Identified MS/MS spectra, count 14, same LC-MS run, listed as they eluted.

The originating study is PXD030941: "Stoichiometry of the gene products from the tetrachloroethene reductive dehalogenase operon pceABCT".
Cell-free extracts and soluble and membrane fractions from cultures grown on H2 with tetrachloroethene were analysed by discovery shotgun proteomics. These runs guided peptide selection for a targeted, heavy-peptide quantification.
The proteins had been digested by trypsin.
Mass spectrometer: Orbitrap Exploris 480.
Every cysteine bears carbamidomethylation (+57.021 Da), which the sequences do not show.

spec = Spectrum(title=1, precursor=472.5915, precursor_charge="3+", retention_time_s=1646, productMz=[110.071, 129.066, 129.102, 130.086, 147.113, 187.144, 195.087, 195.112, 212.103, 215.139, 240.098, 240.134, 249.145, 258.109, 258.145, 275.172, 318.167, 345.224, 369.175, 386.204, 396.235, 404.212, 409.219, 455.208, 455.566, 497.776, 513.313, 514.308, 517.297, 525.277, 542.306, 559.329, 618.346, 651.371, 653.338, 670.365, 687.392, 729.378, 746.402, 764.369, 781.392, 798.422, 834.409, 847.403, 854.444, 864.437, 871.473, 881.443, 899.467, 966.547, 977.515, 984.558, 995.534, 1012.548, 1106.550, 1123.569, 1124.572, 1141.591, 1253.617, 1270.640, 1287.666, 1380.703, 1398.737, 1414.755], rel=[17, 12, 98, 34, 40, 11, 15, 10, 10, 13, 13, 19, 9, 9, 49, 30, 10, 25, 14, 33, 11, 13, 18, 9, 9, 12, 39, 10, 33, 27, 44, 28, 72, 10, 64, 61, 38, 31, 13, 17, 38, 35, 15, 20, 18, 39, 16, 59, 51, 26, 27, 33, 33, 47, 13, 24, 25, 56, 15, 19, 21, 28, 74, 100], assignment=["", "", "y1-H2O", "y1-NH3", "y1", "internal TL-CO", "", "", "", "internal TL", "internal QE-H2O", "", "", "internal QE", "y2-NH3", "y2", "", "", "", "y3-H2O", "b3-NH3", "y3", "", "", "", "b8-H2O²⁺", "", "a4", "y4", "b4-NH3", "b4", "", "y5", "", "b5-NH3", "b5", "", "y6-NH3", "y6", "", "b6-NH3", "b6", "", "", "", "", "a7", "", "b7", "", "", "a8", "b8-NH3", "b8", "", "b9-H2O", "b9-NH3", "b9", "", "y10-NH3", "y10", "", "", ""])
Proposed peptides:
1) KRQEQQTLEQK [confident]
Monoisotopic mass: 1414.7528 Da; Residues whose order the peaks leave open: R2-E4

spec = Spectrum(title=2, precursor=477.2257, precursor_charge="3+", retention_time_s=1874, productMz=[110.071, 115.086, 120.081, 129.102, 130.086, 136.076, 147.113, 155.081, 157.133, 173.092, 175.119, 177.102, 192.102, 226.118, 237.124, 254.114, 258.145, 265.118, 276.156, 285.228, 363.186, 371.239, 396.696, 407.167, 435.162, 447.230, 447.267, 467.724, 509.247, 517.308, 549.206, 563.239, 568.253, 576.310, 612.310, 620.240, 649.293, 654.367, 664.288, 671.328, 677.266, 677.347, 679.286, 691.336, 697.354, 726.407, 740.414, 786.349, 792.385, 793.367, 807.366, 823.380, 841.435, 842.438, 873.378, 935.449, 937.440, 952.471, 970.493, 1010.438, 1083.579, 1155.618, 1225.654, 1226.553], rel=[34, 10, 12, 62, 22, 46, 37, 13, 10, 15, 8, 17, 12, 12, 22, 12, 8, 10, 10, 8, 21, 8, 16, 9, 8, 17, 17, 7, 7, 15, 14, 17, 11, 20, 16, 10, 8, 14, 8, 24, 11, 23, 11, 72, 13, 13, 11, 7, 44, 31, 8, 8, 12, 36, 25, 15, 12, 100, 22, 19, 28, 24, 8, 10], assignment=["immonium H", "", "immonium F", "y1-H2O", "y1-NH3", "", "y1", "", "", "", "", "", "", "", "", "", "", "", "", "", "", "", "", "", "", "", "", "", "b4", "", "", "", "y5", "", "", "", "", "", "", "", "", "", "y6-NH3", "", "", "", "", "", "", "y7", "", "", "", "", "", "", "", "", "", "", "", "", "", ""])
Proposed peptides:
1) HKDQQPQCGFGK [probable]
Monoisotopic mass: 1428.6568 Da; Residues whose order the peaks leave open: H1-Q4, P6-Q7, C8-G11

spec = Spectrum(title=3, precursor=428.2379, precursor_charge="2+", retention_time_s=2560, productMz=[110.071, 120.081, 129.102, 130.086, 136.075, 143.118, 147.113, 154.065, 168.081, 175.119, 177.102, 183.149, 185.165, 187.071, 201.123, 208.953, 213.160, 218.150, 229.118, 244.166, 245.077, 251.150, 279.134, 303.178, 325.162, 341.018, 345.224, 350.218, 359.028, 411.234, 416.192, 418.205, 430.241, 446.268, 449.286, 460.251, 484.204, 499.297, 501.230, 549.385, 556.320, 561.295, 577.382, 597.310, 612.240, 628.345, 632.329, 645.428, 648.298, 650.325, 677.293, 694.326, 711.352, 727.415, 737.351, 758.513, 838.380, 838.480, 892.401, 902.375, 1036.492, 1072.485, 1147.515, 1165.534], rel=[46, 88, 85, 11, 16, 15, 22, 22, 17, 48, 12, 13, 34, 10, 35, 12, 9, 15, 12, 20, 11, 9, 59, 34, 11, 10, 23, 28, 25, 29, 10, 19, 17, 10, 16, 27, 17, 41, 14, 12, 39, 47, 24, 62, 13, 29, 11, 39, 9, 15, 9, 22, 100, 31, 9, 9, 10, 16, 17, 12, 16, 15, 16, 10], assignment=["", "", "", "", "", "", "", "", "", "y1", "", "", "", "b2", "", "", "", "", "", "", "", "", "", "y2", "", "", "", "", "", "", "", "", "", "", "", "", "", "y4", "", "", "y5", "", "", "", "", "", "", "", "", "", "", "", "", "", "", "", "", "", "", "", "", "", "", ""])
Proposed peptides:
1) EGLGPVQR [probable]
Monoisotopic mass: 854.4610 Da; Residues whose order the peaks leave open: E1-G2, P5-V6

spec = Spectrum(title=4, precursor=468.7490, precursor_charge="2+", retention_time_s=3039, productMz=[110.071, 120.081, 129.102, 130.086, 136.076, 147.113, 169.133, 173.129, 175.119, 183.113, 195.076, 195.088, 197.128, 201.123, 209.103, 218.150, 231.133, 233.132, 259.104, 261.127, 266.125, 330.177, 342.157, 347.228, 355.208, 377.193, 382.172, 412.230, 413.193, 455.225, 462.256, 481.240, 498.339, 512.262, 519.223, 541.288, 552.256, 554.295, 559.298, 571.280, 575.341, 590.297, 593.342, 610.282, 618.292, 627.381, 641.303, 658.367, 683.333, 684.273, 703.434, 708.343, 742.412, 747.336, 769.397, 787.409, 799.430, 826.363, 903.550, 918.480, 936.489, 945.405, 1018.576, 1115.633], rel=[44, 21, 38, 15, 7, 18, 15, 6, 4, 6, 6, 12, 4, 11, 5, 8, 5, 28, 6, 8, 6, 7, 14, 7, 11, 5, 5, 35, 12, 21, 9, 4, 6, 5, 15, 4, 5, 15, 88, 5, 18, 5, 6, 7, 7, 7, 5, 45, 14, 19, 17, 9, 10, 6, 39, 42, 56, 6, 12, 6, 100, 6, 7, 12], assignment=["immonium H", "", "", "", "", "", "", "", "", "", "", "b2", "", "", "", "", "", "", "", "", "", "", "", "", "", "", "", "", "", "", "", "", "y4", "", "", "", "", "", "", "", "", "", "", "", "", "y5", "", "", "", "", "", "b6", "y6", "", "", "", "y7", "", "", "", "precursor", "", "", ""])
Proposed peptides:
1) HGDELRLP [probable]
Monoisotopic mass: 935.4825 Da; Residues whose order the peaks leave open: L5-R6, L7-P8
Looks chimeric with: M(+15.99)LSGGGVEVFGHAK/3 at m/z 468.90, with y1 147.113, y2 218.150, b2 261.127, y3 355.208, y4 412.230, b6 519.223, y5 559.298, b7 618.292, y6 658.367, b8 747.336, y7 787.409

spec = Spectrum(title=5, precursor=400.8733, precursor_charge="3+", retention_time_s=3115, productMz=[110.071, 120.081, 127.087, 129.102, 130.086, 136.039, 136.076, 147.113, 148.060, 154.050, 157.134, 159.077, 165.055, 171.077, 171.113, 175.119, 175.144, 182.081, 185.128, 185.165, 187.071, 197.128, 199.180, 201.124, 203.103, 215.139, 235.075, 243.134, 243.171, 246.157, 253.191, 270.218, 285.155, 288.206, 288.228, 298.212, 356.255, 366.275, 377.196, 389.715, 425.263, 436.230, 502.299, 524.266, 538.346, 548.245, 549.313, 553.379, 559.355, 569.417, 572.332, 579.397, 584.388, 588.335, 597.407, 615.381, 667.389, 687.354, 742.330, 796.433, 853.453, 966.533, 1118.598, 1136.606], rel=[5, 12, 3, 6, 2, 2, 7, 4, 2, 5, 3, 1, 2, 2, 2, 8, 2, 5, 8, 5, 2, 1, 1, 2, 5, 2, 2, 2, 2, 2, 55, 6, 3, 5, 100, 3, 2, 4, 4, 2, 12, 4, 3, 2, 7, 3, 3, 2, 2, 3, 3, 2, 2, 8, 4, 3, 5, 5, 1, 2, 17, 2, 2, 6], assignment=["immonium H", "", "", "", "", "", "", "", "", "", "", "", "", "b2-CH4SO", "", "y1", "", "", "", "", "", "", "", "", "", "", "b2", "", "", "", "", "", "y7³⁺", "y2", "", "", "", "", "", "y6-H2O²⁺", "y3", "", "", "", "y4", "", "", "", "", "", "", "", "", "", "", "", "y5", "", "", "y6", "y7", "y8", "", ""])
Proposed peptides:
1) SM(+15.99)LGEELHLR [confident]
Monoisotopic mass: 1199.5969 Da; Residues whose order the peaks leave open: S1-M2

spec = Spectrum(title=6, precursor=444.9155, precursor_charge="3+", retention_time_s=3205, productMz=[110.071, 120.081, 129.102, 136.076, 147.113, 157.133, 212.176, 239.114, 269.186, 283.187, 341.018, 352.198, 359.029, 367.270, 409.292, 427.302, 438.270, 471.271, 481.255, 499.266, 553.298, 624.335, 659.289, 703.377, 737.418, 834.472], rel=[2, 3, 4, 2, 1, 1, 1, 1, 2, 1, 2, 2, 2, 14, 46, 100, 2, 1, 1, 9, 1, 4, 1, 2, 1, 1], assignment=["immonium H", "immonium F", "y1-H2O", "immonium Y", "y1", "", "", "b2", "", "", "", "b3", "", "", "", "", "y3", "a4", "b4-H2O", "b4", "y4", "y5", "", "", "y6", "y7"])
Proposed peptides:
1) HTLFPLADYKK [probable]
Monoisotopic mass: 1331.7238 Da; Residues whose order the peaks leave open: H1-T2, Y9-K10

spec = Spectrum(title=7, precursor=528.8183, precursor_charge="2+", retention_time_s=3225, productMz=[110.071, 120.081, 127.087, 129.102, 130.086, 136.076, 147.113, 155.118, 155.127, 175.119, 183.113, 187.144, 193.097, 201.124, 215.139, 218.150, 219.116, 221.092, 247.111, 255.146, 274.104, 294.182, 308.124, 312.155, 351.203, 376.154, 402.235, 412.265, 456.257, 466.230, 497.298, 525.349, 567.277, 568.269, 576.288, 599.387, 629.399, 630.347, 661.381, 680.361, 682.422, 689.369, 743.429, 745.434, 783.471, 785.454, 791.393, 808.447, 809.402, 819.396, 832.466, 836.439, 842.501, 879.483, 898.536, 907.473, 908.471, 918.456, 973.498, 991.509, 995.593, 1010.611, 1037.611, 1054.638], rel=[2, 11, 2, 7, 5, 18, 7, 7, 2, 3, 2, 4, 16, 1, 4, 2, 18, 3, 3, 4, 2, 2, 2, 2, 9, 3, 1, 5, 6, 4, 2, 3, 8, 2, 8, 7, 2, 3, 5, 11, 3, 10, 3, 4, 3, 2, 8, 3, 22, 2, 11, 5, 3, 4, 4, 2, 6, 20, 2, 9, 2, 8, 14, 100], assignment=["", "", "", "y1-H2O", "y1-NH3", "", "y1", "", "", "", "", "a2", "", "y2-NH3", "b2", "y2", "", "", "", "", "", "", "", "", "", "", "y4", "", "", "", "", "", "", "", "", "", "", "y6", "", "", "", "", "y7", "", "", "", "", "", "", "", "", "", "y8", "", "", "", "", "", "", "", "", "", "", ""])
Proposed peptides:
1) TLVIVESPAK [probable]
Monoisotopic mass: 1055.6227 Da; Residues whose order the peaks leave open: T1-L2, V5-E6, S7-P8
Looks chimeric with: M(+15.99)VELTDGFK/2 at m/z 528.26, with b2 247.111, y2 294.182, y3 351.203, b3 376.154, y4 466.230, y5 567.277, y6 680.361, y7 809.402, y8 908.471

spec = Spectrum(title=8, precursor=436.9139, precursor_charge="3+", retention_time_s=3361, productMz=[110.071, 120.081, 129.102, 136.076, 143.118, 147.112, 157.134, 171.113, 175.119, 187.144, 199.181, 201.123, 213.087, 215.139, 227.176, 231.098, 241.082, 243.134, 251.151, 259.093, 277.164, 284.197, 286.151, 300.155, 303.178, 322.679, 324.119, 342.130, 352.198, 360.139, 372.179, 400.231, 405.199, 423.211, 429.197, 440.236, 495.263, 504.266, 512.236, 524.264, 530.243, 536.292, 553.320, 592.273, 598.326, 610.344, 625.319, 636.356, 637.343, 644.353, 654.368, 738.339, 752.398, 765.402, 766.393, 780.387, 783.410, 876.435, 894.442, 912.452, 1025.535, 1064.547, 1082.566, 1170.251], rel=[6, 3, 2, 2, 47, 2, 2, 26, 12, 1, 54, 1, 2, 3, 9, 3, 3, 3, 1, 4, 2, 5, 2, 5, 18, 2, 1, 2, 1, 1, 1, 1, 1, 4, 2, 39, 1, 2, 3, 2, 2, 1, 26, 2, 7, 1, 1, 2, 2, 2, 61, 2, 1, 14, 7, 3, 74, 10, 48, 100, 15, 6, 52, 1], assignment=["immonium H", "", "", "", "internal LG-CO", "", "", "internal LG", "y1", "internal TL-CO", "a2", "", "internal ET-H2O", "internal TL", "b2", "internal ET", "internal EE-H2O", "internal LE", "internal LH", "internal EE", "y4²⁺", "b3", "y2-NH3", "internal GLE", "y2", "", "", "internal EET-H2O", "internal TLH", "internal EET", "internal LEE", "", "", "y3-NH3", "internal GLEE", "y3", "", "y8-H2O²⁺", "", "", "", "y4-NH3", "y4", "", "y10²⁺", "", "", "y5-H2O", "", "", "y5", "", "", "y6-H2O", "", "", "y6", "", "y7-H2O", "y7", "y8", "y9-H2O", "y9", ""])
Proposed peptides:
1) LLGLEETLHQR [confident]
Monoisotopic mass: 1307.7197 Da; Residues whose order the peaks leave open: none

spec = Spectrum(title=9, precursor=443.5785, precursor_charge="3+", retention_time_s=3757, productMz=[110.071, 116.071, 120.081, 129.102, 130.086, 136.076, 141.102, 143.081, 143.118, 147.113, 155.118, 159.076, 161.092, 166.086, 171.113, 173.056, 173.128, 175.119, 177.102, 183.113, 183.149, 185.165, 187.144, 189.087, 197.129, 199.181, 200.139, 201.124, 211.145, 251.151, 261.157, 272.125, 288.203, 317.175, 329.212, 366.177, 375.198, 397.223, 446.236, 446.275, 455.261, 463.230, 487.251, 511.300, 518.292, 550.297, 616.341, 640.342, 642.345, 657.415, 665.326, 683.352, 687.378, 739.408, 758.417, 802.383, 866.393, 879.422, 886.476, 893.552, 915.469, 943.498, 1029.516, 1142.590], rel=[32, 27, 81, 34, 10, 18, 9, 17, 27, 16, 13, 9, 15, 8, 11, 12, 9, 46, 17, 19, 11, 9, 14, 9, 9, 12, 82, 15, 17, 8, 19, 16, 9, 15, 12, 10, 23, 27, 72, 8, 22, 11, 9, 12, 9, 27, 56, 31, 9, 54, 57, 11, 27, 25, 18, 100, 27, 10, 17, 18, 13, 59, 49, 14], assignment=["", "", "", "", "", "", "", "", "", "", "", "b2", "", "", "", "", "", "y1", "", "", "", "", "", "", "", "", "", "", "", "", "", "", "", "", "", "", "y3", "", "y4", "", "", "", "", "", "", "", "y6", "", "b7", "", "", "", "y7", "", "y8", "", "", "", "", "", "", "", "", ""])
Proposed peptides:
1) SALEGLAAGLAAER [confident]
Monoisotopic mass: 1327.7096 Da; Residues whose order the peaks leave open: S1-A2, L3-L6, G9-L10, A12-E13
Looks chimeric with: STINLHDLFDR/3 at m/z 444.23, with b2 189.087, y4 550.297, y5 665.326, y6 802.383, y7 915.469, y8 1029.516, y9 1142.590

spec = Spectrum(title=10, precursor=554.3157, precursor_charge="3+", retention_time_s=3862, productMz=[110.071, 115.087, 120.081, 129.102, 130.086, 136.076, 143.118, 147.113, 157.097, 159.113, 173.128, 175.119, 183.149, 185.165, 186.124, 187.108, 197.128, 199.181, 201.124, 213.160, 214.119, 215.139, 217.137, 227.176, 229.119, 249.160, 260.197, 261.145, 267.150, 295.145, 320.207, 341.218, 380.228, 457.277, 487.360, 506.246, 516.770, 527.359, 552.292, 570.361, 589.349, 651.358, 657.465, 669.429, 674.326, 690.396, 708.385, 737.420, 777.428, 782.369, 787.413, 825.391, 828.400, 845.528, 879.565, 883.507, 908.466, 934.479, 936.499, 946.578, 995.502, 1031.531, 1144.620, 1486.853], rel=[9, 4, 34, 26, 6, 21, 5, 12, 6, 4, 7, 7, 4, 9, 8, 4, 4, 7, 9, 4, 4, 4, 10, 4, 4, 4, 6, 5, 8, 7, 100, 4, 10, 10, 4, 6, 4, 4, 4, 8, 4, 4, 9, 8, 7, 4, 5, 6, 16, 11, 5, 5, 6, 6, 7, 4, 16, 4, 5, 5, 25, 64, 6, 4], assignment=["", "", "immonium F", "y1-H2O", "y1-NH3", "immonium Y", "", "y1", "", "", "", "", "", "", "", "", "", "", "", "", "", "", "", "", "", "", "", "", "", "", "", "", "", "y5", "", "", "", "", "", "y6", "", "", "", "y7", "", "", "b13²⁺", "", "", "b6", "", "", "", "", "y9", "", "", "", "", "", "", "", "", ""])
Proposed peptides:
1) KYFDVEPLVIGPGVK [probable]
Monoisotopic mass: 1659.9236 Da; Residues whose order the peaks leave open: K1-E6, P7-L8, G11-G13
Looks chimeric with: ISMSTLIGMR/2 at m/z 554.80, with y1 175.119, b2 201.124, y5 589.349, y6 690.396, y7 777.428, y8 908.466, b9 934.479, y9 995.502

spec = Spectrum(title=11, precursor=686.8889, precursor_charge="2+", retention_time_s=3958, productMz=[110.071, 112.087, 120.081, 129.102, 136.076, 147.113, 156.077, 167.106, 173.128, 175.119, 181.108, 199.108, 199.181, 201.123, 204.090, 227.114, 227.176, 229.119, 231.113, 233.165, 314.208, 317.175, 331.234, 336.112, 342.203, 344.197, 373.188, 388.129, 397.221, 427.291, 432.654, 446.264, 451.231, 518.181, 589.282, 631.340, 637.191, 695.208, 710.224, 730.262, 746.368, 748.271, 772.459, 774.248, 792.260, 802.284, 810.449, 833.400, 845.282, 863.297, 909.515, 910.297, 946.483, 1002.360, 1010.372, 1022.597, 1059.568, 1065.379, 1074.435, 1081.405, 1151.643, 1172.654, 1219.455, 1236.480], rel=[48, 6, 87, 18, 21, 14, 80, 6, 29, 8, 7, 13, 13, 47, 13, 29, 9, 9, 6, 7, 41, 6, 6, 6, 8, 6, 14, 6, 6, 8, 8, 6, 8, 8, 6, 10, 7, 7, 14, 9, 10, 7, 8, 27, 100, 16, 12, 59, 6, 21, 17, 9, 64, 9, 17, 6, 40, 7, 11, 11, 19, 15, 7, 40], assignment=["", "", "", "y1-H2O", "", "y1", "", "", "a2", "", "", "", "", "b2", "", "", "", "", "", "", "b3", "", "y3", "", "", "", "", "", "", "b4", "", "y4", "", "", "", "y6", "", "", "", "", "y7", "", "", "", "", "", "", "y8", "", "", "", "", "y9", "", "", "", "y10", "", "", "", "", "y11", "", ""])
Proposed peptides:
1) SLLLLSDNADALK [confident]
Monoisotopic mass: 1371.7609 Da; Residues whose order the peaks leave open: S1-L2, N8-A9, A11-L12

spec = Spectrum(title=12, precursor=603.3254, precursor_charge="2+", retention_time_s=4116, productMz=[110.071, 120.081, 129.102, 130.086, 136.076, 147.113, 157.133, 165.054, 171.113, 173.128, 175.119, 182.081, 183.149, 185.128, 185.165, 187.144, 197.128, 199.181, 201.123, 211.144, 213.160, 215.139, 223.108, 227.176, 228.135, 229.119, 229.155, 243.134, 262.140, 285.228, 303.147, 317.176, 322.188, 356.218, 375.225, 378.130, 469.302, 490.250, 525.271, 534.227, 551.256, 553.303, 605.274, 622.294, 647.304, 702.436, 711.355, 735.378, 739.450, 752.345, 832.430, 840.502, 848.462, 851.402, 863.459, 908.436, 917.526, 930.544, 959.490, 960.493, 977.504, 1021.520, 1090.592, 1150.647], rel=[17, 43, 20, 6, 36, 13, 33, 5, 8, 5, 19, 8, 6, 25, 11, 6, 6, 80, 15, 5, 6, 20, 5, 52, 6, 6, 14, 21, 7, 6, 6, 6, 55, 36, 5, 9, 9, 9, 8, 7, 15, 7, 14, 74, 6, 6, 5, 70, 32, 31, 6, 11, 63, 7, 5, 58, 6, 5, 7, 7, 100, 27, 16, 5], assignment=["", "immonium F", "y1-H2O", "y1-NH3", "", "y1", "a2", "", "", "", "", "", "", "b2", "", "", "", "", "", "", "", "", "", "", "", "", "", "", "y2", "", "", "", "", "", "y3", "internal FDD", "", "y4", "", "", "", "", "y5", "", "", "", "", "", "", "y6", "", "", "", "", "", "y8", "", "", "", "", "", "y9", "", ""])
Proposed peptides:
1) ALLGVFDDIDK [confident]
Monoisotopic mass: 1204.6340 Da; Residues whose order the peaks leave open: A1-L2, G4-V5

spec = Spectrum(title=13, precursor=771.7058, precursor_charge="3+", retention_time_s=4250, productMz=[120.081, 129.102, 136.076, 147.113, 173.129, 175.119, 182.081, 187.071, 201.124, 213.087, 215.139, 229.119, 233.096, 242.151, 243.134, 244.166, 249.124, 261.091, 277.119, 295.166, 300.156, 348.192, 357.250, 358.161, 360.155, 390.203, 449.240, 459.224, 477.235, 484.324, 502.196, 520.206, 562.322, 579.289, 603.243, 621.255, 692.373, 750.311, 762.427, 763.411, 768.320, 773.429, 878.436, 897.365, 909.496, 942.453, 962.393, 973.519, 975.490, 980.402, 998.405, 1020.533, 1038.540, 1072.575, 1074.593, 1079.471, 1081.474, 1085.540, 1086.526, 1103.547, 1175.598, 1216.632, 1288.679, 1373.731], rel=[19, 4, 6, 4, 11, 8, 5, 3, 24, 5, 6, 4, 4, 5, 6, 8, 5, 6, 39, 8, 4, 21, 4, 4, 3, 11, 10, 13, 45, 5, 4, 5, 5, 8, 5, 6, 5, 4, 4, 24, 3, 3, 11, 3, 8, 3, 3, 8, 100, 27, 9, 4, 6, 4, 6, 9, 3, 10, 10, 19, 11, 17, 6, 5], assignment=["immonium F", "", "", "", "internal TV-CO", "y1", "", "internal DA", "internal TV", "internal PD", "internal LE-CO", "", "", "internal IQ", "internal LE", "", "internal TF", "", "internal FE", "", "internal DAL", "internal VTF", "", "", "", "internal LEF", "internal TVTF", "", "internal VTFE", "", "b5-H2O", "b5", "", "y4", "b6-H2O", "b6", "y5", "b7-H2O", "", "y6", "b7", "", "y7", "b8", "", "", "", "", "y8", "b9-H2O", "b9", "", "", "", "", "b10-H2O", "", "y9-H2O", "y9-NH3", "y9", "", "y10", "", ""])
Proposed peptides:
1) M(+15.99)GDTVTFETVIQPDALEFQR [confident]
Monoisotopic mass: 2312.0995 Da; Residues whose order the peaks leave open: M1-V5, E17-Q19

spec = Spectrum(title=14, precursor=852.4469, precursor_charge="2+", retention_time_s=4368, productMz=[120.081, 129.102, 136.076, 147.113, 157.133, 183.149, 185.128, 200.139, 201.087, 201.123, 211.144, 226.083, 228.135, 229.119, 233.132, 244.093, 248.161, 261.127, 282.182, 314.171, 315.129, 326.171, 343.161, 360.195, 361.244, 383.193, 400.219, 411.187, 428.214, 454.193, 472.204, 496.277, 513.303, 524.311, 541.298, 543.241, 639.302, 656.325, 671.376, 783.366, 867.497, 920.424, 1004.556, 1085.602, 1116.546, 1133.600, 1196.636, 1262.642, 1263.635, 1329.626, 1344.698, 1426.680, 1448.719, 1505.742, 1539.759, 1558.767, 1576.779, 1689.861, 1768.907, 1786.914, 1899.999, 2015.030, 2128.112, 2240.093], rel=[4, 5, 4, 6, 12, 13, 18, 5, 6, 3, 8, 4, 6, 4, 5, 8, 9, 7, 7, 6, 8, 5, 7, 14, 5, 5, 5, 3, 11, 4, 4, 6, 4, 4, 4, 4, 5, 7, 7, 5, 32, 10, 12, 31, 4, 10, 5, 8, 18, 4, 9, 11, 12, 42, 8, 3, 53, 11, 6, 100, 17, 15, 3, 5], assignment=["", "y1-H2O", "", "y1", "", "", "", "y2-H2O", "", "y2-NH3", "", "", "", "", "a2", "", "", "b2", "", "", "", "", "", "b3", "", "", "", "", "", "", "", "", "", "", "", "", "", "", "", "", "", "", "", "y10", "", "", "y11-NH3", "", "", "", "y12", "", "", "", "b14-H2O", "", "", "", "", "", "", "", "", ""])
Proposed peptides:
1) M(+15.99)LVMQPQGLMDIIAK [probable]
Monoisotopic mass: 1702.8820 Da; Residues whose order the peaks leave open: M1-L2, M4-Q5, P6-A14
Looks chimeric with: IAENIDLPIAGWEEHPVFYLTK/3 at m/z 852.44, with b2 185.128, y2 248.161, b3 314.171, y3 361.244, b4 428.214, y4 524.311, b5 541.298, b6 656.325, y5 671.376, y7 867.497, y8 1004.556, y9 1133.600, y10 1262.642, y11 1448.719, y12 1505.742, y13 1576.779, y14 1689.861, y15 1786.914, y16 1899.999, y17 2015.030, y18 2128.112